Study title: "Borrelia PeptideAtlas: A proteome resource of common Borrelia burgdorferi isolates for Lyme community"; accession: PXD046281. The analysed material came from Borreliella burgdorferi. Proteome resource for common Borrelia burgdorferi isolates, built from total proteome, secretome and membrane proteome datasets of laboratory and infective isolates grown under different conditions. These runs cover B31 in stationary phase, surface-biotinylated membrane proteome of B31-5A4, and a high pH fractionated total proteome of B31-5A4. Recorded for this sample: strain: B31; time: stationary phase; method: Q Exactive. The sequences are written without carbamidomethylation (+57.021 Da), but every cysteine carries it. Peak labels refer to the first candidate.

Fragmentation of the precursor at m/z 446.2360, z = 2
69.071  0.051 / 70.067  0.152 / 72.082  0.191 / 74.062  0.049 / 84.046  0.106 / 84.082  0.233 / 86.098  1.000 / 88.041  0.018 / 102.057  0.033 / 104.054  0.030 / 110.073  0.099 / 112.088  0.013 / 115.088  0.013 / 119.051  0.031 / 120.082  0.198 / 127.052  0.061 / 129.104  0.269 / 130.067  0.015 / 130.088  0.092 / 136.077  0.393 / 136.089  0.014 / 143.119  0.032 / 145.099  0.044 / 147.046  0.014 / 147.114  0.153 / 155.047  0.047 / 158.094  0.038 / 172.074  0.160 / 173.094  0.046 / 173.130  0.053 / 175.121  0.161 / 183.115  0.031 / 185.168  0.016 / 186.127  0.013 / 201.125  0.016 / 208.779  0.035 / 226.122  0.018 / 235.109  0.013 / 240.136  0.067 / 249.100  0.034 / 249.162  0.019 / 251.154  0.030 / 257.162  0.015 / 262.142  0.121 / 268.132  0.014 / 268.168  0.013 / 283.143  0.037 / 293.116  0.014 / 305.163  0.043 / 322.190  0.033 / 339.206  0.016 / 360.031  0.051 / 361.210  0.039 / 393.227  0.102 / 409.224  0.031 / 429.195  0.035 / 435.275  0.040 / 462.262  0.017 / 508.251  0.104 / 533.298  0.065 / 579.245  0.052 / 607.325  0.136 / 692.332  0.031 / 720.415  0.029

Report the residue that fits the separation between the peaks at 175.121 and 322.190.
The residue mass of phenylalanine (F) is 147.068, which matches the gap of 147.069.

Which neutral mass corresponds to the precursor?
Evaluating 2 × (m/z − 1.00728) gives 890.457 Da.

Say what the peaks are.
imm(L/I) = 86.098; imm(F) = 120.082; imm(V) = 72.082; y1 = 175.121; y5 = 607.325; imm(E-H2O) = 84.046; y4 = 508.251; y3 = 393.227; y2-NH3 = 305.163; y1-NH3 = 158.094; imm(E) = 102.057; y2 = 322.190; y6 = 720.415; imm(D) = 88.041; imm(R-NH3) = 112.088

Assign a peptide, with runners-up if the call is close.
[Acetyl]-EIVDAFR (confidence 0.99)

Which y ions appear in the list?
y1, y2, y3, y4, y5 and y6.

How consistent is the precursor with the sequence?
The theoretical value, m/z 446.2322, yields a relative error of +8.6 ppm.

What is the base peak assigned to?
The ion observed at m/z 86.098 is imm(L/I). It represents the immonium ion of leucine or isoleucine.

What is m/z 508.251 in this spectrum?
Peak at m/z 508.251, assigned y4: the last 4 residues (DAFR), charge 1+.